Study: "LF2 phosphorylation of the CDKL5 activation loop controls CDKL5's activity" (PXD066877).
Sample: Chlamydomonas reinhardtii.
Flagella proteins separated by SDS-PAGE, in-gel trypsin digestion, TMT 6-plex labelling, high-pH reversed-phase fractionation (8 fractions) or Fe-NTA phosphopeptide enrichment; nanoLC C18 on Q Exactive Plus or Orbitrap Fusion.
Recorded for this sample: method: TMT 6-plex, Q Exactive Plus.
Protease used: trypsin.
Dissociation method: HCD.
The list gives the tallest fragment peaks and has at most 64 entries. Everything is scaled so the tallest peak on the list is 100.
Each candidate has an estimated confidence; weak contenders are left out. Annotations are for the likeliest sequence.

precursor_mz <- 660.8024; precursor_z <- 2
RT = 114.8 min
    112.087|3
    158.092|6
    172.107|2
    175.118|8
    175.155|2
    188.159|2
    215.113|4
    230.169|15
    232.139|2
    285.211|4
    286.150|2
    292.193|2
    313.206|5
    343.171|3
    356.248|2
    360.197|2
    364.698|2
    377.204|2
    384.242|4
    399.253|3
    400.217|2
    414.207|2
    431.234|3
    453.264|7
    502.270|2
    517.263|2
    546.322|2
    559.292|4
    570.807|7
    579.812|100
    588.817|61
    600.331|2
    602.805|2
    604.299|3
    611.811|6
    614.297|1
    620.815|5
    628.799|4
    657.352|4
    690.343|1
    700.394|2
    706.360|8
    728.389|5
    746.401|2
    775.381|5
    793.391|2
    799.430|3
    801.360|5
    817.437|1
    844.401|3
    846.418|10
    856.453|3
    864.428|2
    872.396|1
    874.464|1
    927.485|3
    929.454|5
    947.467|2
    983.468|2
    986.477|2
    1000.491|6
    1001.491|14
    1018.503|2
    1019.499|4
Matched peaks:
- imm. R-NH3, 112.087
- y1-NH3, 158.092
- y1, 175.118
- y2-NH3, 215.113
- tag ion, 230.169
- y2, 232.139
- y3-NH3, 286.150
- y4-NH3, 343.171
- y4, 360.197
- b1, 377.204
- b2-CH4SO, 384.242
- y5-NH3, 414.207
- y5, 431.234
- y6, 502.270
- b3-H3PO4, 517.263
- y7, 559.292
- parent-H3PO4++, 611.811
- parent-CH4SO++, 628.799
- y8, 706.360
- y9-H3PO4, 775.381
- y10-H3PO4, 846.418
Putative IDs:
1) (+229.16)-M(+15.99)AS(+79.97)FGAAGAGR, very strong
Modified residues: a TMT 6/10/11-plex tag on the N-terminus, oxidation on M1 and phosphorylation on S3; Precursor error: +0.5 ppm; Bond coverage: 8 of 10; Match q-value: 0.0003